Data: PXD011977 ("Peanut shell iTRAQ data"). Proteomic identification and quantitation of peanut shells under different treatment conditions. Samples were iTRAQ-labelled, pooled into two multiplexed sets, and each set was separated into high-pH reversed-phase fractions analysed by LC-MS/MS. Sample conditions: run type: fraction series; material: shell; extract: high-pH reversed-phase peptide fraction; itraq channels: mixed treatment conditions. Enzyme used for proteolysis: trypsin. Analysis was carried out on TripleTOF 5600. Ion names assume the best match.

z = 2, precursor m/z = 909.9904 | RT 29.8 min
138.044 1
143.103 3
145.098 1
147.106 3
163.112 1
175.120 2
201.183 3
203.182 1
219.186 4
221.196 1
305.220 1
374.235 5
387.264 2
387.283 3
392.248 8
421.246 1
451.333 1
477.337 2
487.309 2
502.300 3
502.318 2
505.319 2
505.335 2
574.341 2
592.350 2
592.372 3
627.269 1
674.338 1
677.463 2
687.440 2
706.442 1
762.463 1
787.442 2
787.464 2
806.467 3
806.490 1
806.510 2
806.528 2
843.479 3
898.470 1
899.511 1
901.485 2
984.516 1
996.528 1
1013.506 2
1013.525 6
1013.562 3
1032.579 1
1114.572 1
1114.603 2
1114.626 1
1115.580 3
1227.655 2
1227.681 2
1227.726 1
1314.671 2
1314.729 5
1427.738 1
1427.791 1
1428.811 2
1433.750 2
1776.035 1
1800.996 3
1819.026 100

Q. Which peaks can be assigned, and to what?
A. y1 +R = 175.120, y3 +IV = 387.264, y4 +D = 502.300, y6 +GD = 674.338, y7 +I = 787.442, y9 +PE = 1013.525, y10 +T = 1114.572, y11 +I = 1227.655, y12 +S = 1314.671, y13 +I = 1427.791, b1 +(itraq8)-S = 392.248, b2 +I = 505.335, b3 +S = 592.350, b5 +IT = 806.490, b7 +PE = 1032.579, y8-18 = 898.470, b2-18 = 487.309, b3-18 = 574.341, b4-18 = 687.440, a2 = 477.337, parent-17^2+ = 901.485

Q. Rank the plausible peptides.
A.
1. (itraq8)-SISITPEIGDDIVR, probability 99%

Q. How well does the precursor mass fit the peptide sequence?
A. Calculation gives m/z 910.0094, hence an error of -20.8 ppm.